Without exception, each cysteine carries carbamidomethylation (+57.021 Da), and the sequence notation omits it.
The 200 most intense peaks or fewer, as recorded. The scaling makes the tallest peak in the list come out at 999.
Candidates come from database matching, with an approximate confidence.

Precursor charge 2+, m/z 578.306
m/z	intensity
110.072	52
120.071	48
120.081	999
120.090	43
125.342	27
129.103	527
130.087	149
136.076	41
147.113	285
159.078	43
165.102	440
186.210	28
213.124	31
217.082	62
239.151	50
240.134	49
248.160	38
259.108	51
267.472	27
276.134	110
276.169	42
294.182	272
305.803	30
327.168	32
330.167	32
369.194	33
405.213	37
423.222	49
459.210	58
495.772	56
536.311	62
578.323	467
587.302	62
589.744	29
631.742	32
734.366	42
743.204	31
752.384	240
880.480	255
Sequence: FQKSELEFK (high, 99%)
PTMs: none
Matched intensity: 67%
Bond coverage: 6 of 8
Protein: N-acetylneuraminate-9-phosphate synthase (NANS, Q9NR45)
Location: 53-61
Protein's organism: Homo sapiens
Precursor neutral mass: 1154.597 Da
Residues whose order the peaks leave open: F1-Q2, S4-E5
Fragment annotation: y1 at 147.113 | y2 at 294.182 | y3 at 423.222 | y4 at 536.311 | y6 at 752.384 | y7 at 880.480 | b2 at 276.134 | y1-H2O at 129.103 | y1-NH3 at 130.087 | y2-H2O at 276.169 | y3-H2O at 405.213 | y6-H2O at 734.366 | y8-H2O(2+) at 495.772 | b2-NH3 at 259.108 | internal SE at 217.082 | internal SEL at 330.167 | internal SELE at 459.210 | Imm-F at 120.081

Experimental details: Taxon: Homo sapiens. Recorded for this sample: run type: fraction series; material: kidney cortex biopsy, pooled; fraction: gel slice 15. Protein digestion was performed with trypsin. These spectra were measured on Q Exactive HF.